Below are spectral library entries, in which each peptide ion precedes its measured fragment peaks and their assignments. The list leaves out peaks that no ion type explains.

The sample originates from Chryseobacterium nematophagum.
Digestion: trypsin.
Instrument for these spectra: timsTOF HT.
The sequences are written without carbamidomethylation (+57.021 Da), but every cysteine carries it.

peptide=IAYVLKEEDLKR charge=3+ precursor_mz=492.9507
m_z:207.1148; rel_int:1; label:int. AY-CO
m_z:235.1099; rel_int:3; label:int. AY
m_z:303.2165; rel_int:2; label:y2
m_z:334.1769; rel_int:2; label:int. AYV
m_z:386.1993; rel_int:2; label:y6-H2O 2+
m_z:416.2987; rel_int:2; label:y3
m_z:447.2565; rel_int:1; label:b4
m_z:459.2579; rel_int:11; label:y7 2+
m_z:531.3327; rel_int:4; label:y4
m_z:556.3302; rel_int:2; label:y9-H2O 2+
m_z:642.3502; rel_int:3; label:y5-H2O
m_z:660.3695; rel_int:10; label:y5
m_z:771.3909; rel_int:2; label:y6-H2O
m_z:789.4081; rel_int:29; label:y6
m_z:917.5125; rel_int:5; label:y7
m_z:1030.5879; rel_int:33; label:y8
m_z:1129.6644; rel_int:28; label:y9
m_z:1292.7222; rel_int:100; label:y10
m_z:1363.7617; rel_int:78; label:y11
Conf.: high

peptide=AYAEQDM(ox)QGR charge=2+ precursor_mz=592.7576
m_z:207.1129; rel_int:9; label:a2
m_z:306.1447; rel_int:6; label:b3
m_z:360.1952; rel_int:19; label:y3
m_z:364.1488; rel_int:16; label:int. YAE
m_z:507.2346; rel_int:15; label:y4
m_z:548.7226; rel_int:11; label:y9-NH3 2+
m_z:557.2383; rel_int:21; label:y9 2+
m_z:622.2631; rel_int:48; label:y5
m_z:686.3207; rel_int:37; label:y6-CH4SO
m_z:733.2925; rel_int:17; label:y6-NH3
m_z:750.3188; rel_int:50; label:y6
m_z:815.3628; rel_int:32; label:y7-CH4SO
m_z:879.3635; rel_int:100; label:y7
m_z:886.3975; rel_int:39; label:y8-CH4SO
m_z:950.3934; rel_int:93; label:y8
Conf.: high